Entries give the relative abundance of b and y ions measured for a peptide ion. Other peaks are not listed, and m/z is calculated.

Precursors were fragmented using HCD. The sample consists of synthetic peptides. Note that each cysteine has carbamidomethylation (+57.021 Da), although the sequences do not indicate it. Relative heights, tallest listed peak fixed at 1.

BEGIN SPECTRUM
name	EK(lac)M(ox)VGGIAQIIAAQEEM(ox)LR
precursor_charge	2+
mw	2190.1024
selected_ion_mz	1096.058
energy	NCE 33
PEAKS
(175.119;0.571) = y1
(288.203;0.177) = y2
(330.166;0.847) = b2
(435.238;0.132) = y3
(477.201;0.636) = b3
(576.270;0.114) = b4
(693.324;0.178) = y5
(803.397;0.182) = b7
(821.382;0.244) = y6
(892.419;0.417) = y7
(963.456;1.000) = y8
(1002.492;0.107) = b9
(1076.541;0.596) = y9
(1189.625;0.395) = y10
(1317.683;0.290) = y11
(1388.720;0.731) = y12
(1558.826;0.163) = y14
(1615.847;0.388) = y15
(1714.916;0.132) = y16
END SPECTRUM

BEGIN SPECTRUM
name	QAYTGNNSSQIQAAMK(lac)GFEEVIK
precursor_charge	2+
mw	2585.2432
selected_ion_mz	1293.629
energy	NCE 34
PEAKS
(147.113;0.461) = y1
(200.103;0.354) = b2
(260.197;0.518) = y2
(359.265;0.312) = y3
(363.166;0.433) = b3
(488.308;0.191) = y4
(617.350;0.230) = y5
(764.419;0.161) = y6
(821.440;1.000) = y7
(1021.556;0.537) = y8
(1152.597;0.488) = y9
(1422.730;0.243) = y12
END SPECTRUM

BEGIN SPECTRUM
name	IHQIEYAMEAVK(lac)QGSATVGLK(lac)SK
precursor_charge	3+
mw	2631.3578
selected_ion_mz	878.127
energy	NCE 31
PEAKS
(147.113;0.060) = y1
(234.145;0.005) = y2
(251.150;1.000) = b2
(274.176;0.001) = y4 2+
(311.171;0.002) = b5 2+
(352.221;0.005) = y6 2+
(379.209;0.011) = b3
(492.293;0.002) = b4
(493.742;0.001) = b8 2+
(558.263;0.002) = b9 2+
(593.782;0.003) = b10 2+
(604.366;0.017) = y5
(643.316;0.005) = b11 2+
(674.378;0.009) = y12 2+
(703.435;0.007) = y6
(743.374;0.008) = b12 2+
(784.399;0.007) = b6
(804.483;0.009) = y7
(855.436;0.021) = b7
(962.552;0.004) = y9
(986.476;0.009) = b8
(1019.573;0.019) = y10
(1115.519;0.008) = b9
(1147.632;0.005) = y11
(1186.556;0.010) = b10
(1243.633;0.001) = b22 2+
(1285.625;0.005) = b11
(1347.748;0.003) = y12
(1613.799;0.002) = b13
END SPECTRUM

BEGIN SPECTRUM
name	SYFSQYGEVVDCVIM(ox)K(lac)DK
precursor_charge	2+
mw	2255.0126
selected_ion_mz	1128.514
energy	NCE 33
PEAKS
(147.113;0.494) = y1
(251.103;1.000) = b2
(262.140;0.244) = y2
(398.171;0.240) = b3
(462.256;0.233) = y3
(609.291;0.482) = y4
(722.375;0.323) = y5
(1480.702;0.223) = y12
END SPECTRUM

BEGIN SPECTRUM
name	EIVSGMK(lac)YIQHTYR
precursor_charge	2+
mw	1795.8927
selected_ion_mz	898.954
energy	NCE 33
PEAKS
(175.119;0.190) = y1
(243.134;0.802) = b2
(338.182;0.169) = y2
(342.202;0.114) = b3
(429.234;0.030) = b4
(439.230;0.295) = y3
(486.256;0.052) = b5
(490.742;0.030) = b8 2+
(490.751;0.030) = y7 2+
(576.289;0.423) = y4
(590.809;0.106) = y8 2+
(617.296;0.038) = b6
(656.329;0.047) = y9 2+
(684.840;0.121) = y10 2+
(704.347;0.582) = y5
(728.356;0.252) = y11 2+
(777.890;0.120) = y12 2+
(817.432;0.568) = y6
(980.476;0.951) = b8
(980.495;0.951) = y7
(1180.611;0.598) = y8
(1311.651;0.217) = y9
(1368.673;0.524) = y10
(1455.705;1.000) = y11
(1554.773;0.273) = y12
END SPECTRUM

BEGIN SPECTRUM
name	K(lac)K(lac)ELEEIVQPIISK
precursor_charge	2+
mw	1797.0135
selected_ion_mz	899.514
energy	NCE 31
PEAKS
(147.113;0.091) = y1
(234.145;0.489) = y2
(347.229;0.359) = y3
(401.239;0.769) = b2
(449.292;0.011) = y8 2+
(460.313;0.035) = y4
(507.771;0.022) = b7 2+
(530.282;0.660) = b3
(557.306;0.032) = b8 2+
(557.366;1.000) = y5
(621.335;0.005) = b9 2+
(643.366;0.205) = b4
(669.861;0.008) = b10 2+
(685.424;0.187) = y6
(772.409;0.124) = b5
(784.493;0.161) = y7
(799.456;0.005) = y13 2+
(826.461;0.010) = b13 2+
(897.577;0.112) = y8
(901.451;0.261) = b6
(1014.535;0.176) = b7
(1026.619;0.212) = y9
(1113.604;0.037) = b8
(1155.662;0.245) = y10
(1241.662;0.100) = b9
(1268.746;0.190) = y11
(1338.715;0.004) = b10
(1397.789;0.230) = y12
(1597.905;0.036) = y13
END SPECTRUM

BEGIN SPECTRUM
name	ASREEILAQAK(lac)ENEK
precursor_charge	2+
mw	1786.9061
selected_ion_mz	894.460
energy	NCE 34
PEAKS
(147.113;0.705) = y1
(276.155;0.353) = y2
(390.198;0.769) = y3
(400.219;0.129) = b7 2+
(444.220;0.146) = b4
(519.241;0.421) = y4
(573.263;0.470) = b5
(686.347;0.457) = b6
(719.357;0.394) = y5
(790.394;0.351) = y6
(799.431;0.725) = b7
(870.468;0.700) = b8
(918.453;0.235) = y7
(989.490;0.308) = y8
(998.527;1.000) = b9
(1069.564;0.852) = b10
(1102.574;0.254) = y9
(1269.680;0.385) = b11
(1398.722;0.753) = b12
(1512.765;0.347) = b13
(1641.808;0.272) = b14
END SPECTRUM

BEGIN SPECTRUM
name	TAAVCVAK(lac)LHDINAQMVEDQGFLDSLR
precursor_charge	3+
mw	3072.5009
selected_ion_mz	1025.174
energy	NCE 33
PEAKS
(173.092;0.634) = b2
(175.119;0.304) = y1
(244.129;1.000) = b3
(288.203;0.087) = y2
(343.198;0.261) = b4
(375.235;0.583) = y3
(490.262;0.230) = y4
(603.346;0.208) = y5
(676.356;0.046) = b12 2+
(750.414;0.223) = y6
(807.436;0.563) = y7
(918.451;0.273) = y16 2+
(935.495;0.647) = y8
(947.979;0.089) = b17 2+
(1044.494;0.085) = y18 2+
(1050.521;0.604) = y9
(1101.036;0.028) = y19 2+
(1179.564;0.940) = y10
(1201.094;0.030) = y20 2+
(1236.613;0.118) = y21 2+
(1238.620;0.111) = b11
(1278.632;0.644) = y11
(1286.147;0.045) = y22 2+
(1351.704;0.064) = b12
(1409.673;0.469) = y12
(1450.202;0.051) = b26 2+
(1451.215;0.040) = y25 2+
(1537.732;0.182) = y13
(1608.769;0.111) = y14
(1722.812;0.110) = y15
(1835.896;0.043) = y16
(1950.923;0.090) = y17
END SPECTRUM

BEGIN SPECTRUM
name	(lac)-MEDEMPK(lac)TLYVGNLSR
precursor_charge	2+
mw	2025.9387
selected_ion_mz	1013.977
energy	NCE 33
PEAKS
(175.119;0.289) = y1
(262.151;0.092) = y2
(375.235;0.036) = y3
(489.278;0.031) = y4
(546.299;0.361) = y5
(645.368;0.210) = y6
(660.370;0.184) = y11 2+
(808.431;0.288) = y7
(921.515;0.144) = y8
(1022.563;0.253) = y9
(1222.679;0.039) = y10
(1319.732;1.000) = y11
(1450.772;0.112) = y12
(1579.815;0.045) = y13
END SPECTRUM